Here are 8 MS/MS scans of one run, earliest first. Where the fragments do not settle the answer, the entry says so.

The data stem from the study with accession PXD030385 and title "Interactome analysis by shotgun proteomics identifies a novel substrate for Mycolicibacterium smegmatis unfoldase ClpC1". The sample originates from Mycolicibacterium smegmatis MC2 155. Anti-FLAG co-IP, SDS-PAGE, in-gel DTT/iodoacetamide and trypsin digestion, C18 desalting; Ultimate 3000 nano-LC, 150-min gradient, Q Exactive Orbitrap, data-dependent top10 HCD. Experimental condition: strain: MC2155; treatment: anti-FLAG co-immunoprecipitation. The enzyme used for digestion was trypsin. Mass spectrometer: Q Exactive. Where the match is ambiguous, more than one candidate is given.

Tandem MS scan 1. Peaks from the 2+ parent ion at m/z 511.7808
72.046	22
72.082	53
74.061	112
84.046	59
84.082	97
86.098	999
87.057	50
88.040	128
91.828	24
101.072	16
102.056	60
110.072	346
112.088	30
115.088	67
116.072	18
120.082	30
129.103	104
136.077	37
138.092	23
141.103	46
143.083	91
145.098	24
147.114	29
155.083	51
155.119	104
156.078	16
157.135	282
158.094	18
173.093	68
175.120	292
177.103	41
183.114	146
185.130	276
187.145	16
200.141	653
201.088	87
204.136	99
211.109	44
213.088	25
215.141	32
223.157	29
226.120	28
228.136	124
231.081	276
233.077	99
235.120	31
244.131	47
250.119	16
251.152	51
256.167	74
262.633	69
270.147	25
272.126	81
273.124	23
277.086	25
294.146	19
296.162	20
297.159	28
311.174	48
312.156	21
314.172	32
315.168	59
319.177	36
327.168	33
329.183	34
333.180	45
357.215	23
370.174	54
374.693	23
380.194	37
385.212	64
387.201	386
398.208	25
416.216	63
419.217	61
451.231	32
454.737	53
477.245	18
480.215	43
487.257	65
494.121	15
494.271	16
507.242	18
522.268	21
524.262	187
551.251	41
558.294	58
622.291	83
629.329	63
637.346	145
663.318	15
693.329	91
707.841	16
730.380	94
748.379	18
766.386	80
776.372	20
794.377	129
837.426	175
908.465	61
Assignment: LAAELHPDR isolated at M+1 [very strong, 99%]
Modifications: none
Formula: C44H72N14O14
Calculated monoisotopic mass: 1020.5352 Da
Backbone bonds with an ion: 7 of 8
Source protein: Chaperone protein DnaJ (dnaJ, A0QQD0)
Order not fixed by the main ion series: P7-D8
Annotated peaks: 175.120 is y1, 387.201 is y3, 524.262 is y4, 262.633 is y4++, 637.346 is y5, 319.177 is y5++, 766.386 is y6, 837.426 is y7, 419.217 is y7++, 908.465 is y8, 454.737 is y8++, 185.130 is b2, 256.167 is b3, 385.212 is b4, 158.094 is y1-NH3, 273.124 is y2-NH3, 370.174 is y3-NH3, 748.379 is y6-H2O, 374.693 is y6-H2O++, 157.135 is a2, 357.215 is a4, 115.088 is int AA-CO, 143.083 is int AA, 173.093 is int AE-CO, 201.088 is int AE, 213.088 is int PD, 223.157 is int LH-CO, 235.120 is int HP, 251.152 is int LH, 272.126 is int AAE, 296.162 is int AEL-H2O, 314.172 is int AEL, 380.194 is int ELH, 451.231 is int AELH, 477.245 is int ELHP, 84.046 is immonium E-H2O, 86.098 is immonium L/I, 88.040 is immonium D, 102.056 is immonium E, 110.072 is immonium H, 112.088 is immonium R-NH3

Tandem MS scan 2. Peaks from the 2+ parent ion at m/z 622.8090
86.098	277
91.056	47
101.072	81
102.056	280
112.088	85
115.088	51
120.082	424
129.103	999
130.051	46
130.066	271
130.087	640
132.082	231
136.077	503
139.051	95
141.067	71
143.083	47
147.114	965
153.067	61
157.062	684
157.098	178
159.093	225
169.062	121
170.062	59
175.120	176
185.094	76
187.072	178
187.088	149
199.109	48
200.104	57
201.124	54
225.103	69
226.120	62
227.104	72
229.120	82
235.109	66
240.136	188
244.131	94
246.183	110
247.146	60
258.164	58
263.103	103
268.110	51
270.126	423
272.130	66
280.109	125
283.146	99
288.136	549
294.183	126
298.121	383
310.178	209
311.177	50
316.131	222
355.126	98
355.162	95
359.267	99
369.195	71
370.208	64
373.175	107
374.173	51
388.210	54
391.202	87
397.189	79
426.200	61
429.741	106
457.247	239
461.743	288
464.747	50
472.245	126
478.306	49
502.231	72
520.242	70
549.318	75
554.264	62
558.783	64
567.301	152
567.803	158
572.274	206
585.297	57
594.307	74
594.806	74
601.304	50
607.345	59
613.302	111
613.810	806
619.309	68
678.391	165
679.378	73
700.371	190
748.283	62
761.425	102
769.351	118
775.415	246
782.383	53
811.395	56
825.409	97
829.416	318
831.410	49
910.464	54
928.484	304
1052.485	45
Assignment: EWVEKDFYK isolated at M+1 [very strong, 99%]
Modifications: none
Formula: C60H82N12O17
Calculated monoisotopic mass: 1242.5921 Da
Backbone bonds with an ion: 7 of 8
Source protein: Chaperone protein DnaJ (dnaJ, A0QQD0)
Order not fixed by the main ion series: E1-W2
Annotated peaks: 147.114 is y1, 310.178 is y2, 457.247 is y3, 572.274 is y4, 700.371 is y5, 829.416 is y6, 928.484 is y7, 464.747 is y7++, 316.131 is b2, 129.103 is y1-H2O, 130.087 is y1-NH3, 554.264 is y4-H2O, 298.121 is b2-H2O, 397.189 is b3-H2O, 769.351 is b6-H2O, 102.056 is a1, 288.136 is a2, 613.302 is precursor-H2O++, 355.162 is int EKD-H2O, 373.175 is int EKD, 391.202 is int KDF, 472.245 is int VEKD, 520.242 is int EKDF, 120.082 is immonium F, 136.077 is immonium Y, 159.093 is immonium W

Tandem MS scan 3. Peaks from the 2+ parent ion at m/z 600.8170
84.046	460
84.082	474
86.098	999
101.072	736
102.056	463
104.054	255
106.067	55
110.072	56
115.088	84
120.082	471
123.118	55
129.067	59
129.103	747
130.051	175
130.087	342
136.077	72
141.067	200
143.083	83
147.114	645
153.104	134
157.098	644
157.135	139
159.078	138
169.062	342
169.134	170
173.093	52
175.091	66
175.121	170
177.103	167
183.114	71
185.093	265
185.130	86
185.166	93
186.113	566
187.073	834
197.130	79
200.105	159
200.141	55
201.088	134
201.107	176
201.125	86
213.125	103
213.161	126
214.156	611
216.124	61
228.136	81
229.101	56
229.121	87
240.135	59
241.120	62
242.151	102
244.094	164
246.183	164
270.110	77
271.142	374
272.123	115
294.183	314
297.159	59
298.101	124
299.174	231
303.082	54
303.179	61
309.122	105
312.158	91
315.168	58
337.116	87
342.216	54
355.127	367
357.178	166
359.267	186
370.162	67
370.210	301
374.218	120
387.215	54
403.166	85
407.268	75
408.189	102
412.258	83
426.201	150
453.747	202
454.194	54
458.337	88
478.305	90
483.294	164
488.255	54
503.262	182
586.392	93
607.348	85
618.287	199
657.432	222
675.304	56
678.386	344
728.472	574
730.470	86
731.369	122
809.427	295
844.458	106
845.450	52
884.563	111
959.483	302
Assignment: (cam)-AIDLIDEAGAR [moderate, 70%]
Annotated peaks: 175.121 is y1, 303.179 is y3, 374.218 is y4, 503.262 is y5, 618.287 is y6, 731.369 is y7, 844.458 is y8, 959.483 is y9, 129.067 is b1, 242.151 is b2, 357.178 is b3, 101.072 is a1, 214.156 is a2, 84.046 is immonium E-H2O, 86.098 is immonium L/I, 102.056 is immonium E

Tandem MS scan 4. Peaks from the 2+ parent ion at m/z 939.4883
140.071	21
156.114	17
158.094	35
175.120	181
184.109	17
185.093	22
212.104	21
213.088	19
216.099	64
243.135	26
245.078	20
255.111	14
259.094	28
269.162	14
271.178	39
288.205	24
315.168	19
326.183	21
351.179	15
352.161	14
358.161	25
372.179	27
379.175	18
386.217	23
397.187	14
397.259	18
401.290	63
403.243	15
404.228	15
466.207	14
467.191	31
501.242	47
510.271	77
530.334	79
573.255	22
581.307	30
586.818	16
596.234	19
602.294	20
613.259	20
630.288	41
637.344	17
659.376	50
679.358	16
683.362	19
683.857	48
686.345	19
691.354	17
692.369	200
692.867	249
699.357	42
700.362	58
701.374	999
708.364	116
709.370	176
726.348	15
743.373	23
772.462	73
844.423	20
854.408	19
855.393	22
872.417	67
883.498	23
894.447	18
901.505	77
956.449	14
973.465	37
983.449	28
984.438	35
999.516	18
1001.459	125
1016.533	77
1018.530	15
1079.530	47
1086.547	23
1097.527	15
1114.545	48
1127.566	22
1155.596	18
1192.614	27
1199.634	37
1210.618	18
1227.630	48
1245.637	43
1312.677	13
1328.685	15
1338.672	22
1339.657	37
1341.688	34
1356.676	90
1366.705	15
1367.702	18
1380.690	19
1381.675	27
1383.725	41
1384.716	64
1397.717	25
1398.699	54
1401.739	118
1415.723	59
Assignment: SQVEEIIGQGQQAPSGHI [strong, 90%]
Modifications: none
Formula: C79H128N24O29
Calculated monoisotopic mass: 1876.9279 Da
Backbone bonds with an ion: 11 of 17
Source protein: ATP-dependent Clp protease ATP-binding subunit ClpC1 (clpC1, A0R574)
Order not fixed by the main ion series: S1-Q2, G8-Q9, G10-Q11, P14-S15, H17-I18
Annotated peaks: 269.162 is y2, 326.183 is y3, 510.271 is y5, 581.307 is y6, 709.370 is y7, 894.447 is y9, 1079.530 is y11, 1192.614 is y12, 216.099 is b2, 315.168 is b3, 573.255 is b5, 686.345 is b6, 691.354 is y7-H2O

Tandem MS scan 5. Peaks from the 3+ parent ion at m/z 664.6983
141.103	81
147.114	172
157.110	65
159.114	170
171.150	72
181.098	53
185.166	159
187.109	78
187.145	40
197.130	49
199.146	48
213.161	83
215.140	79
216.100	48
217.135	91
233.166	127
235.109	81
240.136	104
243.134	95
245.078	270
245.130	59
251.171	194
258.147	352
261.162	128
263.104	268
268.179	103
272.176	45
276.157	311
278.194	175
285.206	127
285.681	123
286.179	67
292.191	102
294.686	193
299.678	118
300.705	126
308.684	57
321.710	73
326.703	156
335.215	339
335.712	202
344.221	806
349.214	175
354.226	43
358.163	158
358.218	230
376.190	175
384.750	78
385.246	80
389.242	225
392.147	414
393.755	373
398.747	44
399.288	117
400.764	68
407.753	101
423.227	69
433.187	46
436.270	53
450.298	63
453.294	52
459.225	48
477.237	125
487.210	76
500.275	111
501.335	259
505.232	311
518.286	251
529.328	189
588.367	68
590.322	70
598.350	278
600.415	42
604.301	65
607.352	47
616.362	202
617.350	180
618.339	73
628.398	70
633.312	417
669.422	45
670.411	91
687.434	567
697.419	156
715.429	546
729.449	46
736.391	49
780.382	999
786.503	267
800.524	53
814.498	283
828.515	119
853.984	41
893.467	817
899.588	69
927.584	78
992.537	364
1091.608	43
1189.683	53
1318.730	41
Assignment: not identified

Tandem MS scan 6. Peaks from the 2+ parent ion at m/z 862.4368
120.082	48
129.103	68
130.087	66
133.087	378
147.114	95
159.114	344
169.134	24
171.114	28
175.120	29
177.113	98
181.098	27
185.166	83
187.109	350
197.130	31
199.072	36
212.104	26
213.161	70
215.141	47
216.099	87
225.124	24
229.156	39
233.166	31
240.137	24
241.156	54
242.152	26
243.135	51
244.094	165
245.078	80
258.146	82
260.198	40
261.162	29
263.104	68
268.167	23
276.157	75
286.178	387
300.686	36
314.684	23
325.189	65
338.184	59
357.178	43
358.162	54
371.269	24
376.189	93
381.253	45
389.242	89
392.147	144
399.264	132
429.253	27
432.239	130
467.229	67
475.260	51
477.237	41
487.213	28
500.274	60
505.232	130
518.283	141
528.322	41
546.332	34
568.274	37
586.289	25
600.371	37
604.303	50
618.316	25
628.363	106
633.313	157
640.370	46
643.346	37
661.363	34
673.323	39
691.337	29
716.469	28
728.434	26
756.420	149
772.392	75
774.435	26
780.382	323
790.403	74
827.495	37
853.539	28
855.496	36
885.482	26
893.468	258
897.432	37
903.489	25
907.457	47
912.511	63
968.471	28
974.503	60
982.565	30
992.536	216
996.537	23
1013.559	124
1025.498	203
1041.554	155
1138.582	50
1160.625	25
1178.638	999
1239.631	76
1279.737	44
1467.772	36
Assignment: (cam)-GELQTIGATTLDEYR [weak, 40%]
Annotated peaks: 175.120 is y1, 338.184 is y2, 467.229 is y3, 897.432 is y7, 968.471 is y8, 1025.498 is y9, 1138.582 is y10, 1239.631 is y11, 244.094 is b2, 357.178 is b3, 586.289 is b5, 568.274 is b5-H2O, 216.099 is a2

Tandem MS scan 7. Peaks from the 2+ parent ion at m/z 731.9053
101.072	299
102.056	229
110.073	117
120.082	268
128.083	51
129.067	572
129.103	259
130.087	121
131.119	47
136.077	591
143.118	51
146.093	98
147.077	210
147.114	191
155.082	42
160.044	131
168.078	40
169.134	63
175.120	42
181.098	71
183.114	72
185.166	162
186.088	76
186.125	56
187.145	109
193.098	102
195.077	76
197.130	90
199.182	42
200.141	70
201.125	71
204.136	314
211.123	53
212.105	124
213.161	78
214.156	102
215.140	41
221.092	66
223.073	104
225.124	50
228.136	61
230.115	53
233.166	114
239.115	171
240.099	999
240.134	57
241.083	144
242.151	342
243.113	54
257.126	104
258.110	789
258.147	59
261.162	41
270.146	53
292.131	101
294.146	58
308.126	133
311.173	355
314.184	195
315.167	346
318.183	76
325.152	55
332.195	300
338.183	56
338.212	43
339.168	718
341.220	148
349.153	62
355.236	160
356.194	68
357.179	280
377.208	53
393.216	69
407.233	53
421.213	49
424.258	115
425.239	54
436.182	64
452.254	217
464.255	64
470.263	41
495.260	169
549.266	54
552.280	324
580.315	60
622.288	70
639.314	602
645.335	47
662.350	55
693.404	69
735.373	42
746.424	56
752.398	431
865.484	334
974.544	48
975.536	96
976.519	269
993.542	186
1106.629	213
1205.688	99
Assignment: Q(deam)QVIQLLSGYQGK [strong, 95%]
Modifications: deamidation on Q1
Formula: C65H107N17O21
Calculated monoisotopic mass: 1461.7827 Da
Backbone bonds with an ion: 11 of 12
Source protein: ATP-dependent Clp protease ATP-binding subunit ClpC1 (clpC1, A0R574)
Order not fixed by the main ion series: Q1-Q2
Annotated peaks: 147.114 is y1, 204.136 is y2, 332.195 is y3, 495.260 is y4, 552.280 is y5, 639.314 is y6, 752.398 is y7, 865.484 is y8, 993.542 is y9, 1106.629 is y10, 1205.688 is y11, 258.110 is b2, 357.179 is b3, 470.263 is b4, 129.103 is y1-H2O, 130.087 is y1-NH3, 186.125 is y2-H2O, 314.184 is y3-H2O, 315.167 is y3-NH3, 622.288 is y6-NH3, 735.373 is y7-NH3, 975.536 is y9-H2O, 976.519 is y9-NH3, 240.099 is b2-H2O, 241.083 is b2-NH3, 339.168 is b3-H2O, 452.254 is b4-H2O, 580.315 is b5-H2O, 102.056 is a1, 230.115 is a2, 183.114 is int LS-H2O, 185.166 is int VI-CO, 186.088 is int QG, 193.098 is int GY-CO, 200.141 is int QV-CO, 201.125 is int LS, 213.161 is int VI, 214.156 is int IQ-CO, 221.092 is int GY, 228.136 is int QV, 240.134 is int LSG-H2O, 242.151 is int IQ, 258.147 is int LSG, 292.131 is int YQ, 308.126 is int SGY, 341.220 is int QVI, 349.153 is int GYQ, 355.236 is int IQL, 421.213 is int LSGY, 436.182 is int SGYQ, 101.072 is immonium Q, 136.077 is immonium Y

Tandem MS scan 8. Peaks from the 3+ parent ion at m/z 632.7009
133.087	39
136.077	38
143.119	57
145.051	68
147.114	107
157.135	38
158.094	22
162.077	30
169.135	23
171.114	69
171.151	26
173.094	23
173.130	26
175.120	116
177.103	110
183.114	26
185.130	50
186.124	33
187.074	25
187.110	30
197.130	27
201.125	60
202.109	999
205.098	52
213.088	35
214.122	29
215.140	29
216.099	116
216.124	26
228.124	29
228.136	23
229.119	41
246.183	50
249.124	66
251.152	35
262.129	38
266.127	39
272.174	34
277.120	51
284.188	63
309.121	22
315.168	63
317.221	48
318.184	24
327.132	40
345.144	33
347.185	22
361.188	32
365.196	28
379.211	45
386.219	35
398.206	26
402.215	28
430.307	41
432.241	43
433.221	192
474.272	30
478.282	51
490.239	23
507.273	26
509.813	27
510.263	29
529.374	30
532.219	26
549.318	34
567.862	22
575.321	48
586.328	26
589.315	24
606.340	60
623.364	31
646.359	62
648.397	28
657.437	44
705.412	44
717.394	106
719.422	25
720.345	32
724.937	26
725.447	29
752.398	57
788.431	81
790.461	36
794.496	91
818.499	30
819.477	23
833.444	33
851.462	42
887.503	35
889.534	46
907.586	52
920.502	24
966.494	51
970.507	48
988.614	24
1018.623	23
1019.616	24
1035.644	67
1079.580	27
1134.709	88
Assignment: LGFETNVVQLHQVLAVK isolated at M+1 [very strong, 99%]
Modifications: none
Formula: C87H143N23O24
Calculated monoisotopic mass: 1894.0676 Da
Backbone bonds with an ion: 13 of 16
Source protein: Cyclopropane fatty-acyl-phospholipid synthase (MSMEI_6119, I7FML1)
Order not fixed by the main ion series: L1-G2, T5-V7
Annotated peaks: 147.114 is y1, 246.183 is y2, 317.221 is y3, 430.307 is y4, 529.374 is y5, 657.437 is y6, 794.496 is y7, 907.586 is y8, 1035.644 is y9, 1134.709 is y10, 567.862 is y10++, 724.937 is y13++, 171.114 is b2, 318.184 is b3, 1018.623 is y9-NH3, 509.813 is y9-NH3++, 970.507 is b9-H2O, 143.119 is a2